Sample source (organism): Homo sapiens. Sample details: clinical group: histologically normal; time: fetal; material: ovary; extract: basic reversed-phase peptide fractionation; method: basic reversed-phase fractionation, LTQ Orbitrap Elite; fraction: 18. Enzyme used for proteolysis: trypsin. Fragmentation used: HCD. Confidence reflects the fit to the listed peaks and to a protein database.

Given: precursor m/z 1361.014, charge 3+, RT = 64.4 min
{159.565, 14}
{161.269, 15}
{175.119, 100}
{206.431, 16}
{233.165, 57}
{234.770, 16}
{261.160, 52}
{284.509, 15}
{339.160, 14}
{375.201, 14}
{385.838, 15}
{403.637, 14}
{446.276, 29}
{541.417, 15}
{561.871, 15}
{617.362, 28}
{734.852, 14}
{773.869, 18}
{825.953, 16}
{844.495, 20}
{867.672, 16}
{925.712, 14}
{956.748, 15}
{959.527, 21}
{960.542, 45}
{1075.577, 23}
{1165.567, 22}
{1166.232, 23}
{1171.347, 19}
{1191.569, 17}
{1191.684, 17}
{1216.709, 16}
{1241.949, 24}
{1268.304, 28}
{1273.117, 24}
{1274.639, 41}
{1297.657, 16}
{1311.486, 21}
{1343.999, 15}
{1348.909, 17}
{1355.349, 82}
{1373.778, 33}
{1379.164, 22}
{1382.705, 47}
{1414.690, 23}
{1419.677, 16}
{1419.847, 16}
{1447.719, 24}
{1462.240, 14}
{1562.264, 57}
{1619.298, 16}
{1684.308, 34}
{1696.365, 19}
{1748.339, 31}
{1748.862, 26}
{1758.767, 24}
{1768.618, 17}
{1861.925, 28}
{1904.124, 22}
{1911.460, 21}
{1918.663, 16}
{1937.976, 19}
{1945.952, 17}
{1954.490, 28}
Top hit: LFVGGIKEDTEEHHLRDYFEEYGKIDTIEIITDR
Estimated probability: 0.90
Modifications: none
Calculated monoisotopic mass: 4080.0116 Da
Species: Homo sapiens
Observed mass: 4080.020 Da
Marked peaks: y1 +R at 175.119, y5 at 617.362, y8 +TIE at 960.542, y9 +D at 1075.577, y12 +GKI at 1373.778, y26(2+) at 1619.298, b2 +LF at 261.160, b8 at 844.495, b9 +D at 959.527, b16 at 1861.925, b21(2+) at 1273.117, a2 at 233.165, precursor-17(3+) at 1355.349